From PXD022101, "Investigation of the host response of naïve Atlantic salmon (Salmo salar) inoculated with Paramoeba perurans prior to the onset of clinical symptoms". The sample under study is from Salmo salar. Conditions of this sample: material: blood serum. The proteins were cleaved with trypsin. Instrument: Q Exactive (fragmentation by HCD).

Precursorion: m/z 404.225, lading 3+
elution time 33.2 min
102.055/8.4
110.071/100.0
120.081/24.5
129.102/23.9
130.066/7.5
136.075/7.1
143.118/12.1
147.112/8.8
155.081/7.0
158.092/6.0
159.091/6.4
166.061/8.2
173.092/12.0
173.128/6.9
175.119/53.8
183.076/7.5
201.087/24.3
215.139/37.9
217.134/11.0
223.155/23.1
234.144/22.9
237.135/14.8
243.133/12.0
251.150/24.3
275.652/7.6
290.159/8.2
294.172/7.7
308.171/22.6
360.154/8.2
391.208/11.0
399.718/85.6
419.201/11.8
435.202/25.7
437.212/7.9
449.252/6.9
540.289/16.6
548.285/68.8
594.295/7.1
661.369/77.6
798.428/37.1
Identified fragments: 175.119 = y1, 435.202 = y3, 548.285 = y4, 661.369 = y5, 798.428 = y6, 399.718 = y6++, 449.252 = y7++, 243.133 = b2, 275.652 = b5++, 158.092 = y1-NH3, 391.208 = y6-NH3++, 540.289 = y9-H2O++, 215.139 = a2, 173.092 = int. EA-CO, 183.076 = int. EA-H2O, 201.087 = int. EA, 223.155 = int. HL-CO, 237.135 = int. VH, 251.150 = int. HL, 308.171 = int. AVH, 437.212 = int. EAVH, 102.055 = Imm-E, 110.071 = Imm-H
Proposed peptide: IEAVHLLMER (near certain, 99%)
Mods: none
Chemical formula: C53H91N15O15S
Share of listed intensity explained: 78%
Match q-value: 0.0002
Neutral mass: 1209.653 Da
Order taken from the database: I1-E2, M8-E9